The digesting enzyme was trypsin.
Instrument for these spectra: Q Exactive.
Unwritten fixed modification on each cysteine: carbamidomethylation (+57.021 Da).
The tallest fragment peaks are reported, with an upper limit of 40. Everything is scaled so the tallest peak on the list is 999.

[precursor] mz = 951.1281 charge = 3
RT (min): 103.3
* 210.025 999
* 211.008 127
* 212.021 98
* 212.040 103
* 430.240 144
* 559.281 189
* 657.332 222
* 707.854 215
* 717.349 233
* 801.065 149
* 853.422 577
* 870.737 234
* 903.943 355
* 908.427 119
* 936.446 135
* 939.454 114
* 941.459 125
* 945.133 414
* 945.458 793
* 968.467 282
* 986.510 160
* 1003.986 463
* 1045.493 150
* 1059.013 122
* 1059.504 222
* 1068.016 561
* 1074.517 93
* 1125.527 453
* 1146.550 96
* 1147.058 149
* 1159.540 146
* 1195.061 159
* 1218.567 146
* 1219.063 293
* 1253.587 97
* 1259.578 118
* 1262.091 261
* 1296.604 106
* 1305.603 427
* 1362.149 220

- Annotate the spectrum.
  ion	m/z
y4	430.240
y5 +E	559.281
y11²⁺	657.332
y12²⁺ +T	707.854
y15²⁺ +PGH	853.422
y16²⁺ +T	903.943
y17²⁺ +E	968.467
y18²⁺ +A	1003.986
y19²⁺ +Q	1068.016
y20²⁺ +D	1125.527
y21²⁺ +W	1218.567
y23²⁺ +SS	1305.603
y23³⁺	870.737
y24²⁺ +L	1362.149
y24³⁺	908.427
b6	717.349
b9 +QAE	1045.493
b10 +T	1146.550
b20²⁺	1147.058
b22²⁺ +ET	1262.091
y19-H2O²⁺	1059.013
y19-NH3²⁺	1059.504
y23-H2O²⁺	1296.604
b22-NH3²⁺	1253.587
precursor-H2O³⁺	945.133
precursor-NH3³⁺	945.458
y21²⁺ M+1	1219.063

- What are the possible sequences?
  {"KLSSWDQAETPGHTPSLRWDETPGR": 0.99}